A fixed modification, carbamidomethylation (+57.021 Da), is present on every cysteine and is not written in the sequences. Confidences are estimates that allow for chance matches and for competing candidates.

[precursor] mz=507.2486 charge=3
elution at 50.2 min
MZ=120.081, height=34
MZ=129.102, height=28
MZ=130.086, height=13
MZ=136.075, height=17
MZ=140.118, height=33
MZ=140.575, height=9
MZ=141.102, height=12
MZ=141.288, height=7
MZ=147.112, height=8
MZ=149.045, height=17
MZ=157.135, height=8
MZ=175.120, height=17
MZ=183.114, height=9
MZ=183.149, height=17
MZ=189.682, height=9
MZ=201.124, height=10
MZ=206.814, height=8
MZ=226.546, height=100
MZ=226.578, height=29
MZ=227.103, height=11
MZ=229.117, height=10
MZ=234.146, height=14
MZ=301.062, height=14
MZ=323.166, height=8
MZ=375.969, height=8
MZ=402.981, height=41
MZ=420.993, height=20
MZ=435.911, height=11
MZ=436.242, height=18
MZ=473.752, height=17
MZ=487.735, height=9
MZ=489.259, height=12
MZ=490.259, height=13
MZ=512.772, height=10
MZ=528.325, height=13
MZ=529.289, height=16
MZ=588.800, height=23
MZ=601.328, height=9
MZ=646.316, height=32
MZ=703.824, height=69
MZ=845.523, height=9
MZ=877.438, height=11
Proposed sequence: LDDTEFRNPWAR
ID confidence: confident, 99%
Molecular formula: C67H98N20O21; Calculated monoisotopic mass: 1518.7215 Da; Precursor mass error: +1.6 ppm; Share of listed intensity explained: 29%; Bonds covered: 6 of 11
What each peak is:
ion	m/z
y1	175.120
y4	529.289
y7²⁺	473.752
y9²⁺	588.800
y10²⁺	646.316
y11²⁺	703.824
b2	229.117
a2	201.124
F immonium	120.081

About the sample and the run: The sample derives from Arabidopsis thaliana. For digestion, trypsin was used. Run on Orbitrap Exploris 480, fragmented with HCD.